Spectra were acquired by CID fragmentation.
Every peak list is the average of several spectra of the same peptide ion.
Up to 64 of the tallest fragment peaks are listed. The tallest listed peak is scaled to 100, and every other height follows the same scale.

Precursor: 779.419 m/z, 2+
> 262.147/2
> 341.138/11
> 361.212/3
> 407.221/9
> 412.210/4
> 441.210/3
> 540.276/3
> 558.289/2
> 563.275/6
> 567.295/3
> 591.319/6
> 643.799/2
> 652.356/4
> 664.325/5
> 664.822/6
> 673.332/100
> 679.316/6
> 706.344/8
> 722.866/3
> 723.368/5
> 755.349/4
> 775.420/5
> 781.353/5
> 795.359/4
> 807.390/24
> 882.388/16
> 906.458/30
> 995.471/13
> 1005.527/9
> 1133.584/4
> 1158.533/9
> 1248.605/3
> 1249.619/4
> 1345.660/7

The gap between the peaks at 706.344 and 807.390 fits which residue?
For a gap of 101.046, the match is threonine (T), with residue mass 101.048.

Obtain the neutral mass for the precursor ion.
Multiplying (m/z − 1.00728) by 2 gives a neutral mass of 1556.823 Da.

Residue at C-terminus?
Arginine, symbol R.

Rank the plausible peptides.
LVPDQVVTDMVVSR, 99%

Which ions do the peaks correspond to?
y2	262.15
int. PDQ	341.14
y3	361.21
b4-18	407.22
y10-18^2	558.29
y10^2	567.30
y5	591.32
b6	652.36
y12-18^2	664.33
y12-17^2	664.82
y12^2	673.33
y6	706.34
y13^2	722.87
y13^2+i	723.37
y7	807.39
y8	906.46
y9	1005.53
y10	1133.58
y11	1248.61
y11+i	1249.62
y12	1345.66

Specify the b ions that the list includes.
b6.

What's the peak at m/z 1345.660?
For m/z 1345.660, the assignment is y12: the last 12 residues (PDQVVTDMVVSR), charge 1+.

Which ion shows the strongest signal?
m/z 673.332 is labelled y12^2, which refers to the last 12 residues (PDQVVTDMVVSR), charge 2+.

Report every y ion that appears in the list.
y2, y3, y5, y6, y7, y8, y9, y10, y11, y12 and y13.